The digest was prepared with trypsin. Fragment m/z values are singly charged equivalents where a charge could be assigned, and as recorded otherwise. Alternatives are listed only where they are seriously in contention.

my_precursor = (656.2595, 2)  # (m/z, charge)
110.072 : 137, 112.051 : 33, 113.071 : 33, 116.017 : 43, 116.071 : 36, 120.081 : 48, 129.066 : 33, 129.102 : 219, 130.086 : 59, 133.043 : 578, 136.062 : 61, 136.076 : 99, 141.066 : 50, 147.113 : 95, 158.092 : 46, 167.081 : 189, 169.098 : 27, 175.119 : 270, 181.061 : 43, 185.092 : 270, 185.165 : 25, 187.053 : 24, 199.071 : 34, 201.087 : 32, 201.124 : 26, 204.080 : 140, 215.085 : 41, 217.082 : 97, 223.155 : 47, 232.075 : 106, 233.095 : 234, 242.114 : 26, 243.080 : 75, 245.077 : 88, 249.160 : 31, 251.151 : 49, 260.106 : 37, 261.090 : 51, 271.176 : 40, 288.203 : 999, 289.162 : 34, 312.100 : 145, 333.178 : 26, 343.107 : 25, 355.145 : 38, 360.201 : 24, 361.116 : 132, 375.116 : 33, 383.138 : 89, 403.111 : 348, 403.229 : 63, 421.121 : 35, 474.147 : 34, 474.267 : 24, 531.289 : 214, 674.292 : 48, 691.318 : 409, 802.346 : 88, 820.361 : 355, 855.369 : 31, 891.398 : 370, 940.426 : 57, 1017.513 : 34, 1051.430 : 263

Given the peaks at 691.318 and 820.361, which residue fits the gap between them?
The spacing of 129.043 matches glutamate (E), whose residue mass is 129.043.

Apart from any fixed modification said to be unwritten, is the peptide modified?
Yes, record carbamidomethylation on C3 and carbamidomethylation on C6.

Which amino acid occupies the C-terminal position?
Arginine, symbol R.

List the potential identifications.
{"EMC(cam)AEC(cam)GADLR": "almost certain, 99%"}

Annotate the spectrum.
129.066 = internal-GA, 133.043 = immonium C(cam), 158.092 = y1-NH3, 175.119 = y1, 201.087 = internal-AE, 204.080 = internal-C(cam)A-CO, 232.075 = internal-C(cam)A, 233.095 = a2, 243.080 = b2-H2O, 261.090 = b2, 271.176 = y2-NH3, 288.203 = y2, 343.107 = internal-C(cam)AE-H2O, 361.116 = internal-C(cam)AE, 403.111 = b3-H2O, 403.229 = y3, 421.121 = b3, 474.147 = b4-H2O, 474.267 = y4, 531.289 = y5, 674.292 = y6-NH3, 691.318 = y6, 802.346 = y7-H2O, 820.361 = y7, 891.398 = y8, 1051.430 = y9

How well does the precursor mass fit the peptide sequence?
Error -0.7 ppm vs. calculated m/z 656.2599.

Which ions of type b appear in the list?
b2 and b3.

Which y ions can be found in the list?
y1, y2, y3, y4, y5, y6, y7, y8 and y9.

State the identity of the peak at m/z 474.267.
For m/z 474.267, the assignment is y4: the last 4 residues (ADLR), charge 1+.